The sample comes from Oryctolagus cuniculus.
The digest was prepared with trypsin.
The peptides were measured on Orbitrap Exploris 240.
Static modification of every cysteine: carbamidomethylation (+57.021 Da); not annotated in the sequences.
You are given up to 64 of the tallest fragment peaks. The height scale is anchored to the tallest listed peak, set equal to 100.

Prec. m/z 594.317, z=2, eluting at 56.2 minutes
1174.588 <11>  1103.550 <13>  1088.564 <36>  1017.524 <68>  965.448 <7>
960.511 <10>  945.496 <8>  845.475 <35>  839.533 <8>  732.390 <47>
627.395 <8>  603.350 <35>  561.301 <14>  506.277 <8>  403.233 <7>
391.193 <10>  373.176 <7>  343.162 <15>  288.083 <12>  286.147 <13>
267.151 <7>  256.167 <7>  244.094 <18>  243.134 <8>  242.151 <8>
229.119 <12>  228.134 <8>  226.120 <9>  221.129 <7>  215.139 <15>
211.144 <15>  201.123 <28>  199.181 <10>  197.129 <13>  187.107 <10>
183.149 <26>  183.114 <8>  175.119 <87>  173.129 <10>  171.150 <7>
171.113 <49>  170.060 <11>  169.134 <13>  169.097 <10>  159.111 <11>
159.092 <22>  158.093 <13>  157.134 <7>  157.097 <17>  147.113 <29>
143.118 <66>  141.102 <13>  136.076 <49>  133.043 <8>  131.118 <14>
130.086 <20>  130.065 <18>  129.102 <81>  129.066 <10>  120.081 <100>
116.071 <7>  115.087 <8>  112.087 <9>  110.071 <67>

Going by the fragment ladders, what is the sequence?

The neutral mass is 1186.619 Da for the 2+ precursor at m/z 594.317.

The y ions, taken from the C-terminus, build up from water plus a proton (19.018):
y1 175.119: +156.101 = R
y3 403.233: +228.114 = a gap that may be D + L/I, or E + V (this step gives no order)
y5 603.350: +200.117 = a gap that may be L/I + S, or T + V (this step gives no order)
y6 732.390: +129.040 = E
y7 845.475: +113.085 = L/I
y8 960.511: +115.036 = D
y9 1017.524: +57.013 = G
y10 1088.564: +71.040 = A
What remains between the final y ion and the whole peptide (MH+)? 99.06 = V

Start at 1.007 (a proton) and follow the b series from the N-terminus:
b2 171.113: +170.106 = a gap that may be A + V, or G + L/I (this step gives no order)
b3 228.134: +57.021 = G
b4 343.162: +115.028 = D

Partial sequence: VAGDLE[200.117 Da][228.114 Da]R. Each L may be isoleucine.

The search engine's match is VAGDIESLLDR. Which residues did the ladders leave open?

SL weighs 200.116, for the gap of 200.117.
LD weighs 228.111, for the gap of 228.114.
The whole peptide comes to 1186.619 Da, against 1186.619 measured.

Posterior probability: 0.99
Ions assigned: [(112.087, "immonium R-NH3"), (143.118, "a2"), (158.093, "y1-NH3"), (171.113, "b2"), (175.119, "y1"), (228.134, "b3"), (244.094, "AGD internal"), (343.162, "b4"), (403.233, "y3"), (603.350, "y5"), (732.390, "y6"), (845.475, "y7"), (960.511, "y8"), (1017.524, "y9"), (1088.564, "y10")]